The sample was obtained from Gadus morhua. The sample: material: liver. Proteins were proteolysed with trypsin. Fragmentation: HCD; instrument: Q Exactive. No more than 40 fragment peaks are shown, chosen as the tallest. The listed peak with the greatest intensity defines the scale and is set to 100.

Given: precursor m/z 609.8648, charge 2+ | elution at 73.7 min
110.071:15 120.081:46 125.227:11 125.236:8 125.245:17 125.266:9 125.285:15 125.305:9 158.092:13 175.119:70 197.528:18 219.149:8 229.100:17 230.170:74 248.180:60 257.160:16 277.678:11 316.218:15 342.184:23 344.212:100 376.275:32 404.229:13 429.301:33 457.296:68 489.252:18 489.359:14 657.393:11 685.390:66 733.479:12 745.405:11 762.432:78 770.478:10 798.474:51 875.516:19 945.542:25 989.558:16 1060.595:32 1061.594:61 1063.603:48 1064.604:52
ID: (+229.16)-NIPMLFVR
ID confidence: 99%
Modifications: a TMT 6/10/11-plex tag on the N-terminus
Formula: C54[13C]4H96N13[15N]O12S
Theoretical neutral mass: 1217.7157 Da
Explained intensity: 63%
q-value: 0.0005
From protein: U6 snRNA-associated Sm-like protein LSm3 (LSM3, A0A8C5AYW9)
Observed mass: 1217.715 Da
Order taken from the database: P3-M4
Ions assigned: immonium F = 120.081 | y1-NH3+ = 158.092 | y1+ = 175.119 | internal-PM = 229.100 | whole tag = 230.170 | y2-NH3+ = 257.160 | a1+ = 316.218 | internal-IPM = 342.184 | b1+ = 344.212 | y3-NH3+ = 404.229 | a2+ = 429.301 | b2+ = 457.296 | internal-PMLF = 489.252 | a4+ = 657.393 | b4+ = 685.390 | y6-NH3+ = 745.405 | y6+ = 762.432 | a5+ = 770.478 | b5+ = 798.474 | y7+ = 875.516 | b6+ = 945.542